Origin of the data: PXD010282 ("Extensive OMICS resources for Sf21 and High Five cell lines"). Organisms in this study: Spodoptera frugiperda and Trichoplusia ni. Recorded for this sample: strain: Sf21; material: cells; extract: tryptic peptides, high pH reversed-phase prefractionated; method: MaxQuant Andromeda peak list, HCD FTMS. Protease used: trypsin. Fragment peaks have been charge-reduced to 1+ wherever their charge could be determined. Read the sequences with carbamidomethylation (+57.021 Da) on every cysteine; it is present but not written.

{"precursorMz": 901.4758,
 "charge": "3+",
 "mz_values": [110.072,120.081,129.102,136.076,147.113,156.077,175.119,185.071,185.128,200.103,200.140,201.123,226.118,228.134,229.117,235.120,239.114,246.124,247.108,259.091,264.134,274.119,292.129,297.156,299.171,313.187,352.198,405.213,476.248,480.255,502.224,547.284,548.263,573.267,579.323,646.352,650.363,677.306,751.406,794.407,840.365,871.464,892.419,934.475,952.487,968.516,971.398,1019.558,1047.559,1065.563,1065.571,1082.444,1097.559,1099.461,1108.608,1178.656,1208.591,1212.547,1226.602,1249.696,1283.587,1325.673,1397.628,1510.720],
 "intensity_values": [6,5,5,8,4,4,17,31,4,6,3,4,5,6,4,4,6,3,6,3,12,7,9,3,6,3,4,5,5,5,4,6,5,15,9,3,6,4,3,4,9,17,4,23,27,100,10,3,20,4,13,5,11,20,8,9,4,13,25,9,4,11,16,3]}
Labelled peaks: 175.12 [y1+], 476.25 [y4+], 547.28 [y5+], 646.35 [y6+], 871.46 [y8+], 968.52 [y9+], 1097.56 [y10+], 1226.60 [y11+], 1325.67 [y12+], 239.11 [b2+], 352.20 [b3+], 480.26 [b4+], 579.32 [b5+], 650.36 [b6+], 751.41 [b7+], 952.49 [b9+], 1065.57 [b10+], 1178.66 [b11+], 1249.70 [b12+], 1208.59 [y11-H2O+], 934.48 [b9-H2O+], 1047.56 [b10-H2O+], 185.13 [LA internal], 200.10 [AQ internal], 200.14 [QV-CO internal], 201.12 [SL internal], 226.12 [PQ internal], 228.13 [QV internal], 229.12 [VE internal], 259.09 [EE internal], 299.17 [QVA internal], 313.19 [LAQ internal], 110.07 [H immonium]
Candidate: THIQVATNSLLAQVEEPPQVASVDR [confident]
Modified residues: none; Theoretical neutral mass: 2701.4035 Da; Precursor error: +0.8 ppm; Share of listed intensity explained: 62%; Cleavages seen: 19 of 24; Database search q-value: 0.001